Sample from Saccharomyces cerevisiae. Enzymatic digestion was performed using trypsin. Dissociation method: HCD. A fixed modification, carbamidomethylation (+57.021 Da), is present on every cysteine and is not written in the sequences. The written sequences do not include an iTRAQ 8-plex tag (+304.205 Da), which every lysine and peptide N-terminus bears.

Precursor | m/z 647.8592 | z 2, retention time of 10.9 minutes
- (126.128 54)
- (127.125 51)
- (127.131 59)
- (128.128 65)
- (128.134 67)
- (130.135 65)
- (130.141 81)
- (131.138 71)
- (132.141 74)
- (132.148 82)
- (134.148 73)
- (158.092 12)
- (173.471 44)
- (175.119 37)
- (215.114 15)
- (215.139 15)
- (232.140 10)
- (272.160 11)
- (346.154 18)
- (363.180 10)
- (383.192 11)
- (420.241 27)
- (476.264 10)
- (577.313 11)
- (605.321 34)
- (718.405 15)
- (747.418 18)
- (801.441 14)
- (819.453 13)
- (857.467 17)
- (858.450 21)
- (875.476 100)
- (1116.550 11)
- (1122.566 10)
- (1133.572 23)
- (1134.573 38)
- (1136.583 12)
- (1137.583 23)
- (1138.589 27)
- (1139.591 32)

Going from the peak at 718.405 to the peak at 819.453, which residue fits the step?
The observed gap, 101.048, agrees with the residue mass of threonine (T), 101.048.

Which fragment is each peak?
175.119,y1
232.140,y2
363.180,y3
476.264,y4
577.313,y5
747.418,y7
875.476,y8
420.241,b1
605.321,b3
718.405,b4
819.453,b5
158.092,y1-NH3
215.114,y2-NH3
346.154,y3-NH3
857.467,y8-H2O
858.450,y8-NH3
801.441,b5-H2O
272.160,internal-GIT

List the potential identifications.
DQGITLMGR
Assignment confidence: 0.99

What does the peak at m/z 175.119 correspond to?
m/z 175.119 represents y1, namely the last residue (R), charge 1+.